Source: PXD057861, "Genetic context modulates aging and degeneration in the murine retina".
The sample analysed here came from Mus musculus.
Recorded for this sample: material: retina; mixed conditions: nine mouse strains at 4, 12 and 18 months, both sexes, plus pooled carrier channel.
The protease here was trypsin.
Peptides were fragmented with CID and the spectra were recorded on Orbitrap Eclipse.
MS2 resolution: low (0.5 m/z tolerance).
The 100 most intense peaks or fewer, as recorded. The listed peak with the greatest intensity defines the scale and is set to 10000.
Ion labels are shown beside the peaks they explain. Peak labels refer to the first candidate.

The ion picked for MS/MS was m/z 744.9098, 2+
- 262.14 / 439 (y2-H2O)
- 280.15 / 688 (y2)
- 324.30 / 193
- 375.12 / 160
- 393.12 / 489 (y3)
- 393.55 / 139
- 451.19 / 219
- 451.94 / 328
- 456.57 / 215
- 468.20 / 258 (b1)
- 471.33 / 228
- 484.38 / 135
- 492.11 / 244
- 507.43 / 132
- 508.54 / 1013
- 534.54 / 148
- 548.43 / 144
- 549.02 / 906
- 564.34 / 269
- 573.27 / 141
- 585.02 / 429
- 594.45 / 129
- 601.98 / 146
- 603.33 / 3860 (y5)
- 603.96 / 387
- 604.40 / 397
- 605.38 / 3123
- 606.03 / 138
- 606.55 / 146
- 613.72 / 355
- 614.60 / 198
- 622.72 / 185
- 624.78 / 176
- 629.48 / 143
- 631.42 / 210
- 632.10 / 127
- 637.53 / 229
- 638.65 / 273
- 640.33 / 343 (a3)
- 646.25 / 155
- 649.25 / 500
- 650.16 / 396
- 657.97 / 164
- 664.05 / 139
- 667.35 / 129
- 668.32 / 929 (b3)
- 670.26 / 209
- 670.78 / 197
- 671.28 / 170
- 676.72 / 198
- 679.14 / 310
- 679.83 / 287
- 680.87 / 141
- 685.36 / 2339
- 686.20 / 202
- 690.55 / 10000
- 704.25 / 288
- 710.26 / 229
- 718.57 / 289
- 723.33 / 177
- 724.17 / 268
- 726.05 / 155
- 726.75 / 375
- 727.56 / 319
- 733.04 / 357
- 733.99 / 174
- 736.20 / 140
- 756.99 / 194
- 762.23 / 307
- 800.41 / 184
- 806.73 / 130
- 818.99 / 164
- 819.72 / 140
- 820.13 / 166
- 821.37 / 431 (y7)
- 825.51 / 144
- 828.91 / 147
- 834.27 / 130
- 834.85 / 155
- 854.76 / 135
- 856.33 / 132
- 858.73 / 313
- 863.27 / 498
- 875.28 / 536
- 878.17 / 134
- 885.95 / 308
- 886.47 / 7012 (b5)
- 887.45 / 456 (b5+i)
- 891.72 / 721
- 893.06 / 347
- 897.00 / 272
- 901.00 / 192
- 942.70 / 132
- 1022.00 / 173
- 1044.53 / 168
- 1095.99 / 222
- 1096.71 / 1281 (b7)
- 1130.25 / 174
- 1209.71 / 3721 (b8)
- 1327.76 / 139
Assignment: [+304.2071]-YSIAFPLLC[+57.0215]T [near certain]
Mods: a TMTpro tag on the N-terminus and carbamidomethylation on C9
Formula: C64[13C]7H110N12[15N]2O18S
Calculated mass: 1487.8019 Da
Error: +2.1 ppm
Explained intensity: 36%
Bonds covered: 5 of 9
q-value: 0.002
Organism: Mus musculus
Precursor neutral mass: 1487.805 Da